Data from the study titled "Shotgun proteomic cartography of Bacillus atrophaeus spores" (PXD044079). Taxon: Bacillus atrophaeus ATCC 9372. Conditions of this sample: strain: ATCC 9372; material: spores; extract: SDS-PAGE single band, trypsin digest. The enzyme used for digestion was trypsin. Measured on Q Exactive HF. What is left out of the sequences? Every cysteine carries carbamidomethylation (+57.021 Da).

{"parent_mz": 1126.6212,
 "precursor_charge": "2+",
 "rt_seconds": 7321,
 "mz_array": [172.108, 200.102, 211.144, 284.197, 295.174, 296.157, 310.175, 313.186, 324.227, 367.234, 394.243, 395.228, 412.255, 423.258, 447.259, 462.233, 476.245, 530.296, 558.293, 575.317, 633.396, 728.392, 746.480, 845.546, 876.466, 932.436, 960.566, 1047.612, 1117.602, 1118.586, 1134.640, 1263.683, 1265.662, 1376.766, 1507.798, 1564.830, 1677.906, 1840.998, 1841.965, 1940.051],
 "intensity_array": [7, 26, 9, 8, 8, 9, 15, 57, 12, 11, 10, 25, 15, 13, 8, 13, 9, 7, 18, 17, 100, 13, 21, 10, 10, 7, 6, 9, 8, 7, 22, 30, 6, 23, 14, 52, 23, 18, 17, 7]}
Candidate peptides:
#1 QAIVYLGMIESSDVLPLLYK: 99%
PTMs: none
Molecular formula: C105H170N22O30S
Precursor mass error: +4.6 ppm
Matched intensity: 90%
From protein: Lyase (BATR1942_08790, A0ABM5LXT6)
Residues the ladder does not order: Q1-A2, P16-L17, Y19-K20
Fragment matches: y(2) +YK = 310.175 | y(3) +L = 423.258 | y(5) +PL = 633.396 | y(6) +L = 746.480 | y(7) +V = 845.546 | y(8) +D = 960.566 | y(9) +S = 1047.612 | y(10) +S = 1134.640 | y(11) +E = 1263.683 | y(12) +I = 1376.766 | y(13) +M = 1507.798 | y(14) +G = 1564.830 | y(15) +L = 1677.906 | y(16) +Y = 1840.998 | y(17) +V = 1940.051 | b(2) +QA = 200.102 | b(3) +I = 313.186 | b(4) +V = 412.255 | b(5) +Y = 575.317 | b(8) +LGM = 876.466 | b(10) +IE = 1118.586 | b(3)-H2O = 295.174 | b(3)-NH3 = 296.157 | b(4)-H2O = 394.243 | b(4)-NH3 = 395.228 | b(5)-NH3 = 558.293 | b(7)-NH3 = 728.392 | a(2) = 172.108 | precursor-H2O++ = 1117.602 | int. LP = 211.144 | int. AIV = 284.197 | int. LPL = 324.227 | int. AIVY = 447.259